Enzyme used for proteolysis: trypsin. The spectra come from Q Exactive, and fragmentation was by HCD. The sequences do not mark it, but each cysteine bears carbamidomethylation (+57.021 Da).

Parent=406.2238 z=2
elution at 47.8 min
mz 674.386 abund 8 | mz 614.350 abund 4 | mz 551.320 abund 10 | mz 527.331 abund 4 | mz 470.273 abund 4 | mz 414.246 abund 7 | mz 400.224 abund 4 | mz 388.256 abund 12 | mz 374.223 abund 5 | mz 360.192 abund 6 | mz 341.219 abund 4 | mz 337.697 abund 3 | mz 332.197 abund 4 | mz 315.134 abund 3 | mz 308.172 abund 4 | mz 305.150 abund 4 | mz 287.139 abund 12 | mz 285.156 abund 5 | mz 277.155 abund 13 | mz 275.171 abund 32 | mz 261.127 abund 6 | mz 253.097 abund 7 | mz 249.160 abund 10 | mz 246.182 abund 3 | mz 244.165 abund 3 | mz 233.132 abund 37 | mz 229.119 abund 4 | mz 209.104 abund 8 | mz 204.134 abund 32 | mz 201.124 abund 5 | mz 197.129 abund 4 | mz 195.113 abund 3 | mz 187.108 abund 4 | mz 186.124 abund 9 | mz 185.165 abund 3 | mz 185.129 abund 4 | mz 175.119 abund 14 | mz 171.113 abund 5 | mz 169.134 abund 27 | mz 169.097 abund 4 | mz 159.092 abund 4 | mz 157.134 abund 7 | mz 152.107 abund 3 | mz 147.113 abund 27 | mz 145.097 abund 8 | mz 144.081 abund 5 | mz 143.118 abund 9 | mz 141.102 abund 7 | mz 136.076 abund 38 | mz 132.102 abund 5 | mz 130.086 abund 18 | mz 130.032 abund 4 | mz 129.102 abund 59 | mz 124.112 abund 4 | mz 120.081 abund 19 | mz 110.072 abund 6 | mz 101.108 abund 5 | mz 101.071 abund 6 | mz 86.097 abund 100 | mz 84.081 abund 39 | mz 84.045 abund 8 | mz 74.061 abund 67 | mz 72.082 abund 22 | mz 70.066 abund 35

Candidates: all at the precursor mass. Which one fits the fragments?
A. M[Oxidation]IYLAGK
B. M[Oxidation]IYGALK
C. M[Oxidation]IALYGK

M[Oxidation]IYLAGK, candidate A. How many b and y ions does each candidate match? 6 for A, 4 for B and 4 for C.

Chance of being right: 0.95
Fragment matches: 86.097: imm L/I, 129.102: y1-H2O, 84.081: imm K-NH3, 136.076: imm Y, 233.132: a2, 204.134: y2, 275.171: y3, 147.113: y1, 130.086: y1-NH3, 388.256: y4, 551.320: y5, 186.124: y2-H2O, 261.127: b2, 360.192: b3-CH4SO, 101.108: imm K, 374.223: parent-CH4SO++, 197.129: b2-CH4SO, 187.108: y2-NH3